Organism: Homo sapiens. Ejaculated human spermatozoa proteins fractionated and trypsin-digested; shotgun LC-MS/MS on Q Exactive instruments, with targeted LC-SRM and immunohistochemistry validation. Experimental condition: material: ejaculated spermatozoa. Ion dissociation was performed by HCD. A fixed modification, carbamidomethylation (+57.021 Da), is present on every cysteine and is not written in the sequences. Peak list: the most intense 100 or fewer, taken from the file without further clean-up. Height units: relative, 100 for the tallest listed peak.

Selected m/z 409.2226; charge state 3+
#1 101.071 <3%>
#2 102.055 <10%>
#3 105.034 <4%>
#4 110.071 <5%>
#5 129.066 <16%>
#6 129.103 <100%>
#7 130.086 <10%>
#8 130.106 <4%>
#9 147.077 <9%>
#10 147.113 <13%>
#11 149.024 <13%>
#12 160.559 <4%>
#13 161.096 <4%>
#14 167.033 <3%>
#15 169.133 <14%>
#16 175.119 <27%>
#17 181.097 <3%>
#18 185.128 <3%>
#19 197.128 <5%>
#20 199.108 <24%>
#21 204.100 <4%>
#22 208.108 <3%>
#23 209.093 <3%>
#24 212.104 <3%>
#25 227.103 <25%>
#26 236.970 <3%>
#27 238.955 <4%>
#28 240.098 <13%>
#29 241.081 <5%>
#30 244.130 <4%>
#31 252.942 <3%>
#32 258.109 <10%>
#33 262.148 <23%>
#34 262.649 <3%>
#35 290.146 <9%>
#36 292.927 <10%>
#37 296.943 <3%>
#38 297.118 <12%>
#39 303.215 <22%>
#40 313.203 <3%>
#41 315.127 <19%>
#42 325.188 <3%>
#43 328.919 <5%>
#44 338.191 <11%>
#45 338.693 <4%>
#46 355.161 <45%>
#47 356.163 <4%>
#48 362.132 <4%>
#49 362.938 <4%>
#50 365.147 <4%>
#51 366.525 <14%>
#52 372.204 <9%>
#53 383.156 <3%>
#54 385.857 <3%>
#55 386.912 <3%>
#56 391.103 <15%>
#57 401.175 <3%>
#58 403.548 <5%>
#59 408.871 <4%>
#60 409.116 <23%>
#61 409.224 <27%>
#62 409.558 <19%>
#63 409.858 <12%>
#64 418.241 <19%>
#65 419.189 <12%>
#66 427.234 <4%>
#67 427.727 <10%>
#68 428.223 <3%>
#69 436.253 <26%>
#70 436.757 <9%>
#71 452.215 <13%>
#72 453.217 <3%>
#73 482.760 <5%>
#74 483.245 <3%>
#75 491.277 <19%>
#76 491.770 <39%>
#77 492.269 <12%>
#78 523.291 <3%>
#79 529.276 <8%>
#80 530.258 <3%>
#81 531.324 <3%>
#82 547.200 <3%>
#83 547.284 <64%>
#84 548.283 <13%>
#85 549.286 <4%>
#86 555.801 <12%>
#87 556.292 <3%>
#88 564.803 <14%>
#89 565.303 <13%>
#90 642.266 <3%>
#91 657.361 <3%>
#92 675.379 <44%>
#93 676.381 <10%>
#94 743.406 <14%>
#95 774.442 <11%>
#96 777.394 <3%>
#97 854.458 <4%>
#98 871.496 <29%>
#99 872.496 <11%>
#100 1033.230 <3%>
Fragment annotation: 147.113 y1 +K, 303.215 y2 +R, 418.241 y3 +D, 547.284 y4 +E, 675.379 y5 +K, 338.191 y5++, 774.442 y6 +V, 871.496 y7 +P, 436.253 y7++, 564.803 y9++ +EQ, 227.103 b2 +PE, 355.161 b3 +Q, 452.215 b4 +P, 129.103 y1-H2O, 130.086 y1-NH3, 529.276 y4-H2O, 530.258 y4-NH3, 657.361 y5-H2O, 491.277 y8-H2O++, 491.770 y8-NH3++, 555.801 y9-H2O++, 556.292 y9-NH3++, 209.093 b2-H2O, 199.108 a2, 403.548 prec-NH3+++, 409.224 prec+++, 169.133 internal-PV-CO, 197.128 internal-PV, 240.098 internal-EQ-H2O, 258.109 internal-EQ, 325.188 internal-QPV, 401.175 internal-EDR, 101.071 Imm-Q, 102.055 Imm-E, 130.106 y1-H2O isotope, 338.693 y5++ isotope, 356.163 b3 isotope, 409.558 prec+++ isotope, 436.757 y7++ isotope, 453.217 b4 isotope, 492.269 y8-NH3++ isotope, 548.283 y4 isotope, 549.286 y4 2nd isotope, 565.303 y9++ isotope, 676.381 y5 isotope, 872.496 y7 isotope
Suggested sequence: PEQPVKEDRK
Conf.: 99%
Not ruled out: -
Modified residues: none
Formula: C52H88N16O18
Calculated monoisotopic mass: 1224.6463 Da
Mass error: -0.2 ppm
Matched intensity: 67%
Backbone bonds with an ion: 9 of 9
Measured neutral mass: 1224.646 Da